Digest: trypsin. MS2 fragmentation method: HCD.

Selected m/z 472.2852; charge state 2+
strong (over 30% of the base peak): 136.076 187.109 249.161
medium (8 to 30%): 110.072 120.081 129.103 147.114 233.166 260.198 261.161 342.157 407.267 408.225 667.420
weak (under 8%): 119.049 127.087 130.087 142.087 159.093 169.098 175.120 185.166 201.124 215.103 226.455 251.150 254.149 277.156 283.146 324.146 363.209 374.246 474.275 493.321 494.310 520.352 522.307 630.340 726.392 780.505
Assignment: YLFLFLK (0.95) / YLFIFLK (0.05)
The I/L forms fit the peaks equally well.
Mods: none
Formula: C51H74N8O9
Theoretical neutral mass: 942.5579 Da
Mass error: -2.1 ppm
Share of listed intensity explained: 67%
Cleavages seen: 6 of 6
Neutral mass: 942.556 Da
Ion assignments, taking the likeliest candidate: 120.081 -> imm(F) | 129.103 -> y1-H2O | 130.087 -> y1-NH3 | 136.076 -> imm(Y) | 147.114 -> y1 | 233.166 -> internal LF-CO | 249.161 -> a2 | 260.198 -> y2 | 261.161 -> internal LF | 277.156 -> b2 | 374.246 -> internal LFL | 407.267 -> y3 | 520.352 -> y4 | 667.420 -> y5 | 780.505 -> y6